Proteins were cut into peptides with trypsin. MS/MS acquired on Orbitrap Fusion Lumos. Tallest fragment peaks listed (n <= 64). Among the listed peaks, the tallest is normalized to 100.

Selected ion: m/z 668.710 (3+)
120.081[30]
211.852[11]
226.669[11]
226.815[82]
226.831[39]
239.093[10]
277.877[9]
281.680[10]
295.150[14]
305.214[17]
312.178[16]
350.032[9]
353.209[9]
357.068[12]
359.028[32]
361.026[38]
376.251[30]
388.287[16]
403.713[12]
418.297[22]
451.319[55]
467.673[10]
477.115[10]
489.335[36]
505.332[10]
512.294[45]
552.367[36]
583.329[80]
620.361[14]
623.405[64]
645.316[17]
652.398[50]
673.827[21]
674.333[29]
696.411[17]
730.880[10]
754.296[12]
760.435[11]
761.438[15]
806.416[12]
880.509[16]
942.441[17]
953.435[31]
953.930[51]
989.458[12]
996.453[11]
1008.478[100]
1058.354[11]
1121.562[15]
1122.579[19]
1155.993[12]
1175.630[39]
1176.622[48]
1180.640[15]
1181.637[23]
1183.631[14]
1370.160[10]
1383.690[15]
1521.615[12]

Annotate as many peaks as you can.
451.319: y1
552.367: y2
623.405: y3
418.297: b1
505.332: b2
620.361: b3
806.416: b5
1008.478: b7
1121.562: b8
120.081: imm. F
305.214: tag ion

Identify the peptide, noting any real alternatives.
(+304.21)-ISDGQ(+0.98)SDIFIATK(+304.21), probability 0.95

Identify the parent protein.
DNA gyrase subunit A (gyrA, Q6MRR7), residues 654 to 666.

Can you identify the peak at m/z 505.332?
That peak, m/z 505.332, is b2: the first 2 residues (IS), charge 1+.